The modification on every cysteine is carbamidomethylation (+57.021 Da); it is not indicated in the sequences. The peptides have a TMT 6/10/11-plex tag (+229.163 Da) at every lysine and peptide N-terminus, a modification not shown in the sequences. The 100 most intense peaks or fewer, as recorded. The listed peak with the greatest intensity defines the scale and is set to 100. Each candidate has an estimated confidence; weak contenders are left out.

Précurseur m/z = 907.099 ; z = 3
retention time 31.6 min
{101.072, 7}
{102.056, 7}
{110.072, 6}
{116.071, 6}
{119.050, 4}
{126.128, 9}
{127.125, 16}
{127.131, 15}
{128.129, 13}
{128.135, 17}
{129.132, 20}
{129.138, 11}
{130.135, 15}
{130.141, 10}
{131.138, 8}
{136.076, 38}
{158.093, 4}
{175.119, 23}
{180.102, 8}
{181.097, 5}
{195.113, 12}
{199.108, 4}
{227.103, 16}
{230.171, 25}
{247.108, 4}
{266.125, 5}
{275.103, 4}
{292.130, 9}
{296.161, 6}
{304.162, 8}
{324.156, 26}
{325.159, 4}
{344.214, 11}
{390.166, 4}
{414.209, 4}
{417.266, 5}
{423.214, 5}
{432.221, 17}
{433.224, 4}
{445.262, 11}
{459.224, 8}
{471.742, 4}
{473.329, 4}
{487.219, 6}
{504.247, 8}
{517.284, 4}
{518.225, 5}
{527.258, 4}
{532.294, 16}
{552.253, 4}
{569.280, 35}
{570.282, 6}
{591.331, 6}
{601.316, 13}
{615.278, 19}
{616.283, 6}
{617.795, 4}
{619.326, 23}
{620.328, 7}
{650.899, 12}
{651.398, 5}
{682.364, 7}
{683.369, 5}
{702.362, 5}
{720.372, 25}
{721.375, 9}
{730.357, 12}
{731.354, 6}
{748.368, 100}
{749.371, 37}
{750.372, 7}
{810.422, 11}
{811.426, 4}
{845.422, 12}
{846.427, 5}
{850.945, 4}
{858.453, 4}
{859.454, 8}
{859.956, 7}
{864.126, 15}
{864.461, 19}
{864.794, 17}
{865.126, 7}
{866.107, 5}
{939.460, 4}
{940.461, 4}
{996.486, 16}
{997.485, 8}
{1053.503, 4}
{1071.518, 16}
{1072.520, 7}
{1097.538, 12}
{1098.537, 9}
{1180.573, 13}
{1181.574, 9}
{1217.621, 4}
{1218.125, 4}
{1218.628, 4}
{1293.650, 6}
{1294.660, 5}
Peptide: NTSSEPPEYQLM(ox)TGEQIHQER - near certain, 99%
Mods: oxidation on M12 | Chemical formula: C111[13C]4H180N31[15N]O42S | Monoisotopic mass: 2718.2758 Da | Matched intensity: 81% | Bond coverage: 16 of 20 | Protein: Translation initiation factor IF-3, mitochondrial (Mtif3, Q9CZD5) | Position in protein: 117-137 | Observed mass: 2718.275 Da
Ion assignments: 175.119 = y1, 304.162 = y2, 432.221 = y3, 569.280 = y4, 682.364 = y5, 810.422 = y6, 939.460 = y7, 996.486 = y8, 1097.538 = y9, 344.214 = b1, 445.262 = b2, 532.294 = b3, 619.326 = b4, 748.368 = b5, 845.422 = b6, 1071.518 = b8, 158.093 = y1-NH3, 414.209 = y3-H2O, 552.253 = y4-NH3, 1180.573 = y10-CH4SO, 1293.650 = y11-CH4SO, 601.316 = b4-H2O, 730.357 = b5-H2O, 1053.503 = b8-H2O, 417.266 = a2, 591.331 = a4, 720.372 = a5, 195.113 = internal-PP, 199.108 = internal-EP-CO, 227.103 = internal-EP, 266.125 = internal-HQ, 292.130 = internal-YQ, 324.156 = internal-EPP, 390.166 = internal-PEY, 487.219 = internal-PPEY, 518.225 = internal-PEYQ, 615.278 = internal-PPEYQ, 101.072 = imm(Q), 102.056 = imm(E), 110.072 = imm(H), 136.076 = imm(Y), 230.171 = tag ion, 126.128 = reporter, 127.125 = reporter, 127.131 = reporter, 128.129 = reporter, 128.135 = reporter, 129.132 = reporter, 129.138 = reporter, 130.135 = reporter, 130.141 = reporter, 131.138 = reporter, 325.159 = internal-EPP 13C, 433.224 = y3 13C, 570.282 = y4 13C, 616.283 = internal-PPEYQ 13C, 620.328 = b4 13C, 683.369 = y5 13C, 721.375 = a5 13C, 749.371 = b5 13C, 750.372 = b5 13C2, 811.426 = y6 13C, 846.427 = b6 13C, 940.461 = y7 13C, 997.485 = y8 13C, 1072.520 = b8 13C, 1098.537 = y9 13C, 1181.574 = y10-CH4SO 13C, 1294.660 = y11-CH4SO 13C

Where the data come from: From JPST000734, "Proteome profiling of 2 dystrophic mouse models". The specimen is from Mus musculus. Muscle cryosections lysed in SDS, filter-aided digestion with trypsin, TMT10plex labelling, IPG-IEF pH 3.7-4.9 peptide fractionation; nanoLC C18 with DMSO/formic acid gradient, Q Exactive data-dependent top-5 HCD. The sample: strain: C57BL/6 background; material: tibialis anterior muscle; health: mixed: healthy and Duchenne muscular dystrophy models; time: 16 weeks of age; multiplexed genotypes: wild type, mdx, mdx52 (3 mice each); fraction: IEF fraction 46. Digested with trypsin. The instrument in this experiment was Q Exactive; ions were fragmented by HCD.